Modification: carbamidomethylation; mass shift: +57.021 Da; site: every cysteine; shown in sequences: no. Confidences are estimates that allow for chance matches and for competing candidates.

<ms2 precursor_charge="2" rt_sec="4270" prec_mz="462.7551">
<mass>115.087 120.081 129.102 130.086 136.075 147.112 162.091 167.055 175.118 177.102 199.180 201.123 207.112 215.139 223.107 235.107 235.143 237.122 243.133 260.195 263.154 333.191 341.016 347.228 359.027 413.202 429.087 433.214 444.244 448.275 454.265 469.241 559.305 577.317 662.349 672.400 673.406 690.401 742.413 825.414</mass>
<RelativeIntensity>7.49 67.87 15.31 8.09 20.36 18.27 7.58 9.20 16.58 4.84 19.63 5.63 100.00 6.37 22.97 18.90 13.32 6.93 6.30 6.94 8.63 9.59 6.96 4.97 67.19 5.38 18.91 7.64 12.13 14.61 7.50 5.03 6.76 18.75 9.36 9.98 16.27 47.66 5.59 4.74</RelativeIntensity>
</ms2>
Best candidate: SFLETSLK [firm, 99%]
PTMs: none; Chemical formula: C42H69N9O14; Explained intensity: 52%; Backbone bonds with an ion: 6 of 7; Precursor neutral mass: 923.496 Da; Residues the ladder does not order: S1-F2
Annotated peaks: imm. F at 120.081; y1-H2O at 129.102; y1-NH3 at 130.086; y1 at 147.112; internal SL at 201.123; a2 at 207.112; internal LE-CO at 215.139; b2 at 235.107; internal LE at 243.133; y2 at 260.195; y3 at 347.228; y4 at 448.275; y5-H2O at 559.305; y5 at 577.317; y6 at 690.401

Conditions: Enzyme used for proteolysis: trypsin. The mass spectrometer was Q Exactive HF.